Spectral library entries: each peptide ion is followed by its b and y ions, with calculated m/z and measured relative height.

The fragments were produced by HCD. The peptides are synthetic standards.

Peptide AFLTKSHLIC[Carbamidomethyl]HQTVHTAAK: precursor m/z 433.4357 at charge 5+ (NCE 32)
{145.097, 53} "y3^2", {147.113, 999} "y1",
{218.150, 515} "y2", {219.113, 873} "b2",
{264.150, 252} "y5^2", {289.187, 410} "y3",
{313.685, 42} "y6^2", {428.238, 147} "y8^2",
{496.767, 368} "y9^2", {505.933, 147} "y13^3",
{527.294, 599} "y5", {534.944, 242} "y14^3",
{546.292, 137} "b14^3", {576.783, 368} "y10^2",
{577.642, 231} "y15^3", {611.325, 463} "y16^3",
{633.325, 200} "y11^2", {649.340, 74} "b17^3",
{689.867, 294} "y12^2", {727.410, 579} "y7",
{758.396, 210} "y13^2", {801.912, 389} "y14^2",
{855.468, 294} "y8", {992.527, 147} "y9",
{1152.558, 53} "y10"

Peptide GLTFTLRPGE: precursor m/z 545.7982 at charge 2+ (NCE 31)
{171.113, 210} "b2", {272.160, 140} "b3",
{302.135, 250} "y3", {458.236, 200} "y4",
{571.320, 300} "y5", {672.367, 999} "y6",
{789.462, 150} "b7", {819.436, 509} "y7",
{920.484, 450} "y8"

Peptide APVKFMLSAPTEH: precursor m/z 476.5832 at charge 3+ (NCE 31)
{156.077, 869} "y1", {169.097, 130} "b2",
{242.114, 529} "y4^2", {268.166, 50} "b3",
{277.632, 40} "y5^2", {285.119, 190} "y2",
{337.688, 10} "b6^2", {386.167, 160} "y3",
{396.261, 20} "b4", {437.746, 50} "b8^2",
{483.220, 999} "y4", {543.329, 70} "b5",
{554.257, 190} "y5", {580.792, 60} "y10^2",
{630.326, 40} "y11^2", {641.289, 360} "y6",
{674.369, 220} "b6", {678.853, 40} "y12^2",
{754.373, 60} "y7", {787.453, 70} "b7",
{874.486, 60} "b8", {885.413, 40} "y8",
{945.523, 20} "b9", {1032.482, 50} "y9"

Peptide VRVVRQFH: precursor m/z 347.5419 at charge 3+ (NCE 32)
{156.077, 999} "y1", {256.177, 260} "b2",
{303.145, 60} "y2", {305.711, 529} "b5^2",
{355.245, 130} "b3", {369.740, 440} "b6^2",
{393.224, 80} "y6^2", {443.275, 100} "b7^2",
{454.314, 180} "b4"